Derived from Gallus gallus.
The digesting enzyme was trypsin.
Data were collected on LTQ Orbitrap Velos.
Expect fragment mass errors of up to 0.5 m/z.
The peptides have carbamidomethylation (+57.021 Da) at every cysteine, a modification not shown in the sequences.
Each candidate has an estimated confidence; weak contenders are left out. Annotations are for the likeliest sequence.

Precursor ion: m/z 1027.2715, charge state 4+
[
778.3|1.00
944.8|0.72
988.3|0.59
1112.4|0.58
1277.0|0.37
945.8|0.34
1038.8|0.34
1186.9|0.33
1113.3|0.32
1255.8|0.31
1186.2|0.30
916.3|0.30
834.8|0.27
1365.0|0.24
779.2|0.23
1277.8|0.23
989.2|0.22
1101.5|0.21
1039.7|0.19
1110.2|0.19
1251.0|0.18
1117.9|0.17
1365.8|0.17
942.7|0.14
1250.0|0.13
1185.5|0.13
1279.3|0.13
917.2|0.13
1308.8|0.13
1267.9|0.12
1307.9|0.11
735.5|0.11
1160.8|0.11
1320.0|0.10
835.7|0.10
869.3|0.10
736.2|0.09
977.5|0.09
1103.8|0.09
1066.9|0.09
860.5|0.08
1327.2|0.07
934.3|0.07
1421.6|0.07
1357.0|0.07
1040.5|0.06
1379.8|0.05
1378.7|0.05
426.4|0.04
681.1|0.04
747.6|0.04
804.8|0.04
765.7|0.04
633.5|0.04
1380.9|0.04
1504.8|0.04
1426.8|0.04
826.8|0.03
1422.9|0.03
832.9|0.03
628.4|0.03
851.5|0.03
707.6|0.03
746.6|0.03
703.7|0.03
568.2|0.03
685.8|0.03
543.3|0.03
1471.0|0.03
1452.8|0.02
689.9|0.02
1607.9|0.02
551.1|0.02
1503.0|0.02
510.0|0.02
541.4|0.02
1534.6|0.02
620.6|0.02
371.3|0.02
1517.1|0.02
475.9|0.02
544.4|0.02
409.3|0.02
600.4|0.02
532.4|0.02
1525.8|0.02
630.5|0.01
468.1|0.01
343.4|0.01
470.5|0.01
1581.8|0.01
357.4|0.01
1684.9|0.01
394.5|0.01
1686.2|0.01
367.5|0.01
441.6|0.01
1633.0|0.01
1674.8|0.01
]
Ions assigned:
ion	m/z
y5	543.3
y10	1101.5
y12²⁺	685.8
y15²⁺	834.8
y16²⁺	916.3
y17²⁺	944.8
y18²⁺	988.3
y19²⁺	1038.8
y20²⁺	1112.4
y21²⁺	1185.5
y23²⁺	1307.9
y24²⁺	1365.0
y25²⁺	1421.6
b6	628.4
b12²⁺	633.5
b13	1378.7
b13²⁺	689.9
b15	1607.9
b16²⁺	869.3
b17²⁺	942.7
b20²⁺	1110.2
b23²⁺	1277.0
b35³⁺	1279.3
b23-H2O²⁺	1267.9
y14²⁺ or b8-H2O	778.3
b19²⁺ or y28³⁺	1066.9
y22²⁺ or b34-NH3³⁺	1250.0
b13 iso1	1379.8
Likeliest peptide: SDPATRPAINELLNDEFFTSGYIPSRLPTSCLTVAPR
Posterior probability: 0.99
Competing matches: n/a
Elemental formula: C181H285N49O58S | Explained intensity: 53% | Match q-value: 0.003 | Order taken from the database: S1-R6, P7-L12, P24-S25, R26-L27, P28-L32, T33-A35, P36-R37